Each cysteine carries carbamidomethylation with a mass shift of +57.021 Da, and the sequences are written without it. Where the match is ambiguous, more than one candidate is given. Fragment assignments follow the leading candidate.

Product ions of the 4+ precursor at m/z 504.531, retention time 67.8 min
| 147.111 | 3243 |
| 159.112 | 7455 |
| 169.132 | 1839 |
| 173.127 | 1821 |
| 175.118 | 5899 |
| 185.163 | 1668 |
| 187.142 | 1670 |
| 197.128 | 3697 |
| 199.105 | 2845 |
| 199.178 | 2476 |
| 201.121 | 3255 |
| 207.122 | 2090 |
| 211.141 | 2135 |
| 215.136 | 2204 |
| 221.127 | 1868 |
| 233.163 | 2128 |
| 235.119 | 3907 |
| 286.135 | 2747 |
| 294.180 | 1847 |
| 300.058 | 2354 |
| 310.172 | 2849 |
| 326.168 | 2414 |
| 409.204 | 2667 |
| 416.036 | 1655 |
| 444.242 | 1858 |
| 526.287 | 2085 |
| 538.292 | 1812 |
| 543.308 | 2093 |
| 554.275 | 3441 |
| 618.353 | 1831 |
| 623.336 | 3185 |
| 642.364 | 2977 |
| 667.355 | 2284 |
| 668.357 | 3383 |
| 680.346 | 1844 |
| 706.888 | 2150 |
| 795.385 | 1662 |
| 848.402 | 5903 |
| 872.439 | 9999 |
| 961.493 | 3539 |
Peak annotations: 175.12 -> y1 | 444.24 -> b4 | 526.29 -> b5-NH3 | 543.31 -> b5 | 618.35 -> y5 | 680.35 -> y12++ | 848.40 -> y7 | 961.49 -> y8
Putative peptide: DKTVVLGDLLIDDKDTVR 0.90
Elemental formula: C87H151N23O31
Theoretical neutral mass: 2014.0946 Da
Intensity explained: 21%
Species: Homo sapiens
Observed mass: 2014.095 Da
Residues the ladder does not order: D1-V4, G7-L10, K14-V17

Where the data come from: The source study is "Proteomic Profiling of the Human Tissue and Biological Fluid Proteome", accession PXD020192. The biological source of the sample is Homo sapiens. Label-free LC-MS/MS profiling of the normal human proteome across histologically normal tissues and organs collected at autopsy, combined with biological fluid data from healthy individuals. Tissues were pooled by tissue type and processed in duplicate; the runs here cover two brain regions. Experimental condition: material: medulla oblongata; clinical group: normal. The proteins had been digested by trypsin. Mass spectrometer Q Exactive HF, fragmentation HCD.